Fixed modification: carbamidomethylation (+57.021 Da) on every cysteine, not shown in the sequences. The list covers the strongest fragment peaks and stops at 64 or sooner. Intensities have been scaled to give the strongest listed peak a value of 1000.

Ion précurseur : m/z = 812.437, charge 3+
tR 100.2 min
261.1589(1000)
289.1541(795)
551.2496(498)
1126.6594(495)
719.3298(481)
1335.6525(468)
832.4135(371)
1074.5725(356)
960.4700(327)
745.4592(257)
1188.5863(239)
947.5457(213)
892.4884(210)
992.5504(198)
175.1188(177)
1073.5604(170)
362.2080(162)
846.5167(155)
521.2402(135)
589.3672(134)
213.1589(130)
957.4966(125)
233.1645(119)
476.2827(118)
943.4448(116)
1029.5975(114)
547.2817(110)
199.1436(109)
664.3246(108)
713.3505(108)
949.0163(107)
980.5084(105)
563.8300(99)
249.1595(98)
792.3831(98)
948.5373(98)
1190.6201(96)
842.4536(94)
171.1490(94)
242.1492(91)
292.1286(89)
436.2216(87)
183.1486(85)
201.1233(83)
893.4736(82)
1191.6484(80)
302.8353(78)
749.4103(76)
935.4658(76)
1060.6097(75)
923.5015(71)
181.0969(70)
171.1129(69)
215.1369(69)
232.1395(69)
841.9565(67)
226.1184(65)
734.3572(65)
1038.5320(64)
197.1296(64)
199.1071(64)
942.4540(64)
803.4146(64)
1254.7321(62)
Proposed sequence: [Acetyl]-VFYSITGQGADKPPVGVFIIER
Match probability: 0.35
Ion assignments: 175.1188 is y1, 261.1589 is a2, 289.1541 is b2, 521.2402 is b4-H2O, 563.8300 is y10++, 749.4103 is y14++, 792.3831 is b7-H2O, 841.9565 is y16++, 842.4536 is y16++ M+1, 892.4884 is y17++, 949.0163 is y18++, 992.5504 is y19++, 1029.5975 is y9, 1126.6594 is y10, 1254.7321 is y11

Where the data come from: The analysed material came from Mus musculus. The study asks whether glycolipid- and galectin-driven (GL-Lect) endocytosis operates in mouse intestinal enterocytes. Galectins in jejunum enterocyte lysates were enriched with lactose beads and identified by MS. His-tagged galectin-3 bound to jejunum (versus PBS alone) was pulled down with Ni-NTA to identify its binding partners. Experimental condition: strain: C57BL/6; material: jejunum enterocytes. The proteins underwent trypsin digestion. Ions fragmented via HCD.